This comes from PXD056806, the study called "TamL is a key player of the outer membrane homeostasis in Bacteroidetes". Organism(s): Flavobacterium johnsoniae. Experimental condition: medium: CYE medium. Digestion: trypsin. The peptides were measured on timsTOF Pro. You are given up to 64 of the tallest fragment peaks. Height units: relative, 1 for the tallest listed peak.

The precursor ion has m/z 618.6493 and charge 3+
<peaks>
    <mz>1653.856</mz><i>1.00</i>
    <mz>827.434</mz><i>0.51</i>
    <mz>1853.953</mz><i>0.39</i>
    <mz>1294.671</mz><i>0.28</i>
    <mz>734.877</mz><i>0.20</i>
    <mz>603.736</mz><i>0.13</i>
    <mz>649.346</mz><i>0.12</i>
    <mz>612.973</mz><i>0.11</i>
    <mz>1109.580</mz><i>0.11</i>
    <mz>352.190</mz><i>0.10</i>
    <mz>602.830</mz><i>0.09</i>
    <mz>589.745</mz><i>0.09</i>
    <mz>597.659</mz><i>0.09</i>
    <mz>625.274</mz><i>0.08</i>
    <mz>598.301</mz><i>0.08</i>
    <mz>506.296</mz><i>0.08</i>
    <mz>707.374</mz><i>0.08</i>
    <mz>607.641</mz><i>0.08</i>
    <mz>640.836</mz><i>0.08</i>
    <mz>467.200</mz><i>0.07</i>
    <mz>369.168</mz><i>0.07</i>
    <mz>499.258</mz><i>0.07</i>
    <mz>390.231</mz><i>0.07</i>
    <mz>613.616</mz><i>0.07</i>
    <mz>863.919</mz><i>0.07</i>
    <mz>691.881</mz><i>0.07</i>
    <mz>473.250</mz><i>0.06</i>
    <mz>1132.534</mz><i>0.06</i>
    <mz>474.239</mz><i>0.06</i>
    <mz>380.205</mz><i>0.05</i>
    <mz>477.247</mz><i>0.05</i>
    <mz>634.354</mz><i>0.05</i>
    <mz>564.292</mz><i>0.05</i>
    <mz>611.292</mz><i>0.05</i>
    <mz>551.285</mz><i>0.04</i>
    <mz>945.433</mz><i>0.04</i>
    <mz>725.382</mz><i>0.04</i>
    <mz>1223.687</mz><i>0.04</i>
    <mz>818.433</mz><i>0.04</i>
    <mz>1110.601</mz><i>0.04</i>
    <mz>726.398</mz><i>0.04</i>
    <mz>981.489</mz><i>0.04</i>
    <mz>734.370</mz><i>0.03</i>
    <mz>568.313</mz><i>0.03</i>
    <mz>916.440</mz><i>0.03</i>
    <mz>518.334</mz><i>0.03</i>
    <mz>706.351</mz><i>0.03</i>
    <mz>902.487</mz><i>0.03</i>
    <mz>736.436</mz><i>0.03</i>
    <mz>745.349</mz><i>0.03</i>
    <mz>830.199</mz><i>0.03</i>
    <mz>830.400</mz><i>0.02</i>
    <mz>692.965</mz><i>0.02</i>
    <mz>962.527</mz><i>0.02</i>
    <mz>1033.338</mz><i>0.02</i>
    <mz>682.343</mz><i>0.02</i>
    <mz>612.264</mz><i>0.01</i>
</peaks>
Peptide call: AESVNMILEYADKKDK (prob. 90%)
PTMs: none; Elemental formula: C80H132N20O28S; Theoretical neutral mass: 1852.9241 Da; Mass error: +1.1 ppm; Explained intensity: 40%; Bond coverage: 5 of 15; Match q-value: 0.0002; Taxon: Flavobacterium johnsoniae
Peak labels: y3 at 390.231; y4 at 518.334; y10-H2O 2+ at 602.830; precursor-NH3 3+ at 612.973; y12-H2O 2+ at 725.382; y12 2+ at 734.370; b7 at 745.349; y14-H2O 2+ at 818.433; y14 2+ at 827.434; y9 at 1109.580; b10-H2O at 1132.534; y14 at 1653.856